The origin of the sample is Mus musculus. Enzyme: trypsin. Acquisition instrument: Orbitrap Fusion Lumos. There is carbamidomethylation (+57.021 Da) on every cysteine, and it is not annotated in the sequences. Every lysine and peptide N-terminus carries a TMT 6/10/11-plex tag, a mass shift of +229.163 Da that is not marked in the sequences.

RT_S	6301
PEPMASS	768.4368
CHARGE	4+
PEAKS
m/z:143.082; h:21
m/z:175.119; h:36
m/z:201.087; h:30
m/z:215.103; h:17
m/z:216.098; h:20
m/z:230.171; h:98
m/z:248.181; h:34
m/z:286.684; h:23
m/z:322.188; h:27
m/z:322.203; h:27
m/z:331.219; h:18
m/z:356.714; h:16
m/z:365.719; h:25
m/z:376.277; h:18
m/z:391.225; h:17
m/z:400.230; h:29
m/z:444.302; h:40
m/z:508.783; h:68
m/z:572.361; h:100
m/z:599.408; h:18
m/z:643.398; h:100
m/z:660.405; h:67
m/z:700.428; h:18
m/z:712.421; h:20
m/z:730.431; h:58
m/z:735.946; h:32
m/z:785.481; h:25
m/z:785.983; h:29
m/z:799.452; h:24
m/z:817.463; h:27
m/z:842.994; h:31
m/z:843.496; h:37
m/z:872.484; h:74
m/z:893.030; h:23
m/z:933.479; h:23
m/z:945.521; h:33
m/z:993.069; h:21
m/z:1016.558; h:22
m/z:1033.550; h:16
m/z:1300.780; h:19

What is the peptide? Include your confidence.
  TLQASSQAAAEVDVAVAKPDLTSALR (almost certain, 99%)

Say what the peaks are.
internal AA: 143.082
y1: 175.119
internal AE: 201.087
internal VD: 215.103
internal SQ: 216.098
whole tag: 230.171
b1: 331.219
b2: 444.302
b3: 572.361
internal AVAK: 599.408
b4: 643.398
y6: 660.405
y11++: 700.428
b5-H2O: 712.421
b5: 730.431
y12++: 735.946
y13++: 785.481
y13++ isotope: 785.983
b6-H2O: 799.452
b6: 817.463
y14++: 842.994
y14++ isotope: 843.496
y8: 872.484
b7: 945.521
b8: 1016.558
y10: 1300.780

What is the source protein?
Alpha-internexin (Ina, P46660), residues 241 to 266.